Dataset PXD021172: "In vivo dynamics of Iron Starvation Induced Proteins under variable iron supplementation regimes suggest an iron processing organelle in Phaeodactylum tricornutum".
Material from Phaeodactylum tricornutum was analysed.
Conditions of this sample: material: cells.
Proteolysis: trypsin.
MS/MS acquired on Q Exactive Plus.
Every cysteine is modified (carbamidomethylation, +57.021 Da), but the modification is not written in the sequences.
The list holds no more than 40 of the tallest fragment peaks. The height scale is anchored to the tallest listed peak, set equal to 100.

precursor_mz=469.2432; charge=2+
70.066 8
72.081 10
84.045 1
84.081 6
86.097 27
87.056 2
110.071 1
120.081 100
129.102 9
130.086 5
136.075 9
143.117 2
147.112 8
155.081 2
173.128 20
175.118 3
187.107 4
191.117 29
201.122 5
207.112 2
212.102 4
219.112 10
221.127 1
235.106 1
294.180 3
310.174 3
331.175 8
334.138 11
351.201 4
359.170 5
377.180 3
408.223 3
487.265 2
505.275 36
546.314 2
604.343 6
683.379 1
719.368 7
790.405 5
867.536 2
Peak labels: 147.112 (y(1)+ +K) | 294.180 (y(2)+ +F) | 351.201 (y(3)+ +G) | 408.223 (y(4)+ +G) | 505.275 (y(5)+ +P) | 604.343 (y(6)+ +V) | 719.368 (y(7)+ +D) | 790.405 (y(8)+ +A) | 219.112 (b(2)+ +FA) | 334.138 (b(3)+ +D) | 129.102 (y(1)-H2O+) | 130.086 (y(1)-NH3+) | 191.117 (a(2)+) | 155.081 (int(PG)) | 212.102 (int(PGG)) | 359.170 (int(PGGF)) | 70.066 (imm P) | 72.081 (imm V) | 84.081 (imm K-NH3) | 120.081 (imm F)
Best candidate: FADVPGGFK (prob. 99%)
Chemical formula: C45H64N10O12 | Matched intensity: 73% | Backbone bonds with an ion: 8 of 8 | Species: Phaeodactylum tricornutum | Precursor neutral mass: 936.472 Da